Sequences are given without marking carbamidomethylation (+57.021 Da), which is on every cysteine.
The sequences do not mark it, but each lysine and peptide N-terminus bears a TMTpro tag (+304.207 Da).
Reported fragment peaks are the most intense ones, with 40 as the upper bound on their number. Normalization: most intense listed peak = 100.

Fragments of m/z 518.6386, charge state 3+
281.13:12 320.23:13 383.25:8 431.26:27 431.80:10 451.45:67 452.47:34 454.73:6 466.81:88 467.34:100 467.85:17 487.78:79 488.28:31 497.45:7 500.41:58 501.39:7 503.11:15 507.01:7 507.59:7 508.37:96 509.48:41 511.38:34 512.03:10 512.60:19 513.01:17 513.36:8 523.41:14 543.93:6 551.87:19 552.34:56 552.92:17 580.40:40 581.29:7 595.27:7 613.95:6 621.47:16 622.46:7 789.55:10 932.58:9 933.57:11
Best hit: ELLENAEK [high]
Mods: only the fixed ones; Chemical formula: C56[13C]14H118N12[15N]4O22; Monoisotopic mass: 1552.8958 Da; Mass error: -1.2 ppm; Intensity explained: 27%; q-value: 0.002; Measured neutral mass: 1552.894 Da
Peaks accounted for: 451.45 [y1 +K]; 580.40 [y2 +E]; 383.25 [y4(2+) +NA]; 789.55 [b4]; 487.78 [b6(2+) +NA]; 552.34 [b7(2+) +E]; 513.01 [precursor-H2O(3+)]; 581.29 [y2+i]

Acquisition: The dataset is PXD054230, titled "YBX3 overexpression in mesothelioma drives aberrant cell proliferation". The biological source of the sample is Homo sapiens. Peptides were generated by digestion with trypsin. Instrument: Orbitrap Fusion Lumos; fragmentation: CID. Low-resolution MS/MS; allow 0.5 m/z on fragment masses.